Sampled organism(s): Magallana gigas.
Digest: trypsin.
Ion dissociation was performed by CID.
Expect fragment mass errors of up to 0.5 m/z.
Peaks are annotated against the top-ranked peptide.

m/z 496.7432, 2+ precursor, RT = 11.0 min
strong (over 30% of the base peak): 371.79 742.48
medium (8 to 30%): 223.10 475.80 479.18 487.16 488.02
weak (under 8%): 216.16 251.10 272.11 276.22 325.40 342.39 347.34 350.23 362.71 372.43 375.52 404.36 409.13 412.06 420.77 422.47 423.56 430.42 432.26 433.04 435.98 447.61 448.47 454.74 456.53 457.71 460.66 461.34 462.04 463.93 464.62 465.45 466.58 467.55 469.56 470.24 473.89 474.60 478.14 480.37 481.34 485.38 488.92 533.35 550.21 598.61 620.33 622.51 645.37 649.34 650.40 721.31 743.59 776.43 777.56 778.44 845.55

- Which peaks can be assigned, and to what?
  y2 +PR	272.11
y4 +SA	430.42
y6 +SQ	645.37
y7 +P	742.48
y7++	371.79
b2 +SY	251.10
a2	223.10
y7 isotope	743.59

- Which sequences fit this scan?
  SYPSQSAPR
Certainty: fairly high
Not ruled out: nothing close

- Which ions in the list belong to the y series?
  y2, y4, y6 and y7.